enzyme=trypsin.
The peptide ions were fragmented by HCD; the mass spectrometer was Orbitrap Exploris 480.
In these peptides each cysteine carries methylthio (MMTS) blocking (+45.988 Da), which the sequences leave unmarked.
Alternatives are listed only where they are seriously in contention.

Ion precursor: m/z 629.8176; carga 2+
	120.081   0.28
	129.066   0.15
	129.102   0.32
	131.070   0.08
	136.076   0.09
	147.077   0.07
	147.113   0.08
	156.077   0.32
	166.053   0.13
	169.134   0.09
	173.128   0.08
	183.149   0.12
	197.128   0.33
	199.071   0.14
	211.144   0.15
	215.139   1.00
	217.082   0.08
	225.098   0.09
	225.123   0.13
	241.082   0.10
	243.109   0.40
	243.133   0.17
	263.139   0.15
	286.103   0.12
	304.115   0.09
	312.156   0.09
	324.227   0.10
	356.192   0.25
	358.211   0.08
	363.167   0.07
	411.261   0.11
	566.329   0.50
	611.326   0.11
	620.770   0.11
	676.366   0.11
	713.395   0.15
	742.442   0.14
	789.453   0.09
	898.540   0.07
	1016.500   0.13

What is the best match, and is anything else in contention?
EISSEFPIISH [confident, 99%]

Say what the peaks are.
215.139 is a2; 566.329 is y5; 243.109 is y2; 156.077 is y1; 120.081 is immonium F; 356.192 is y3; 243.133 is b2; 211.144 is int(PI); 713.395 is y6; 199.071 is int(SE-18); 225.123 is b2-18; 1016.500 is y9; 286.103 is int(SSE-18); 183.149 is int(PI-28); 411.261 is int(PIIS); 324.227 is int(PII); 304.115 is int(SSE); 225.098 is y2-18; 312.156 is b3-18; 217.082 is int(SE); 358.211 is int(FPI)

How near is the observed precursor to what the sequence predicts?
Since the calculated m/z is 629.8193, the error works out to -2.8 ppm.

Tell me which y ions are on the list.
y1, y2, y3, y5, y6 and y9.

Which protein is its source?
Uncharacterized protein (Mp_1g01130, A0AAF6AK76), residues 1373 to 1383; number of other genes with the same peptide: 1.

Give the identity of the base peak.
The peak at m/z 215.139 belongs to a2, i.e. the first 2 residues (EI), charge 1+, minus CO.